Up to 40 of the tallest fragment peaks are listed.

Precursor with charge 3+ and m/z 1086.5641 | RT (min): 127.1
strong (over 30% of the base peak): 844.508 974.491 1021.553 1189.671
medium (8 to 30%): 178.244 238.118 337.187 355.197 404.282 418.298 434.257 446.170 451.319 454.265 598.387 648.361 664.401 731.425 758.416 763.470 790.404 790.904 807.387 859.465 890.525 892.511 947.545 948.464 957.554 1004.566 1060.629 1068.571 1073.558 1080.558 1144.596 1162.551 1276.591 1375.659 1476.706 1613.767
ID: [+304.2071]-ESPLLPAATELAFHTVNC[+57.0215]SALNAEELR (strong)
PTMs: a TMTpro tag on the N-terminus and carbamidomethylation on C18
Formula: C136[13C]7H230N36[15N]2O46S
Monoisotopic mass: 3256.6723 Da
Error: -0.6 ppm
Matched intensity: 24%
Backbone bonds with an ion: 8 of 26
Protein match: DnaJ homolog subfamily C member 13 (DNAJC13, O75165)
Observed mass: 3256.670 Da
Order not fixed by the main ion series: S2-L4, P6-F13, C18-R27
Fragment assignments: {"y10": 1162.55, "y11": 1276.59, "y12": 1375.66, "y13": 1476.71, "y14": 1613.77, "y14(2+)": 807.39, "b1": 434.26, "b4": 731.43, "b5": 844.51, "precursor-H2O(3+)": 1080.56}
Likely co-fragmented peptide: [+304.2071]-IGTSGGIGLEPGTVVITEQAVDTC[+57.0215]FK[+304.2071], charge 3, m/z 1086.59; its peaks: y1 451.32, y2 598.39, y3 758.42, y4 859.47, b7 890.53, b8 947.55, y5 974.49, b9 1060.63, y6 1073.56, y7 1144.60, b10 1189.67

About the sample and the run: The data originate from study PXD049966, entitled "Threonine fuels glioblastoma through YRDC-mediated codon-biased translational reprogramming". The sample was prepared from Homo sapiens. Experimental condition: strain: GSC456; material: glioblastoma stem cells; health: glioblastoma; fraction: 04. Digested with trypsin. Instrument: Orbitrap Fusion Lumos (fragmentation by HCD).